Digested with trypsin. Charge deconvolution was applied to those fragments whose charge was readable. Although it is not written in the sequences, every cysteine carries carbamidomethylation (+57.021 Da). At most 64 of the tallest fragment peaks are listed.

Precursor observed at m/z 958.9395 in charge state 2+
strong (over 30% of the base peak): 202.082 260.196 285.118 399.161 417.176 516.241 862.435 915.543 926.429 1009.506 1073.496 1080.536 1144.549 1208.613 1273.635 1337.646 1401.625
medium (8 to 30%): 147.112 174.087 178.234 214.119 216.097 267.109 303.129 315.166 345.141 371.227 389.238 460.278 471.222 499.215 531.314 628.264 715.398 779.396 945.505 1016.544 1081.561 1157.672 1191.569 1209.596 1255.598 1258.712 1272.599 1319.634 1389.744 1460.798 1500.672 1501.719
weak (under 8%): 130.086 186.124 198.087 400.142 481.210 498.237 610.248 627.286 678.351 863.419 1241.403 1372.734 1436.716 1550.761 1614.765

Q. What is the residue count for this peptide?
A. Peptide length = 17 residues.

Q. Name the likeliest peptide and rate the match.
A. NSTNVEQAFM(ox)TM(ox)AAEIK
Assignment confidence: high, 99%
Lower-ranked matches: none found

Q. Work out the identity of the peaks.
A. 130.086 = y1-NH3, 147.112 = y1, 174.087 = a2, 186.124 = internal NV-CO, 198.087 = internal TN-H2O, 202.082 = b2, 214.119 = internal NV, 216.097 = internal TN, 260.196 = y2, 285.118 = b3-H2O, 303.129 = b3, 315.166 = internal TNV, 371.227 = y3-H2O, 389.238 = y3, 399.161 = b4-H2O, 400.142 = b4-NH3, 417.176 = b4, 460.278 = y4, 471.222 = internal NVEQ, 498.237 = b5-H2O, 499.215 = b5-NH3, 516.241 = b5, 531.314 = y5, 628.264 = b6-NH3, 678.351 = y6, 715.398 = y7-CH4SO, 779.396 = y7, 862.435 = y8-CH4SO, 926.429 = y8, 1009.506 = y9-CH4SO, 1073.496 = y9, 1080.536 = y10-CH4SO, 1144.549 = y10, 1272.599 = y11, 1337.646 = y12-CH4SO, 1401.625 = y12, 1436.716 = y13-CH4SO, 1614.765 = y14

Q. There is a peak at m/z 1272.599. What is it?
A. m/z 1272.599 = y11; the last 11 residues (QAFMTMAAEIK), charge 1+.

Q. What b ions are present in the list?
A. b2, b3, b4 and b5.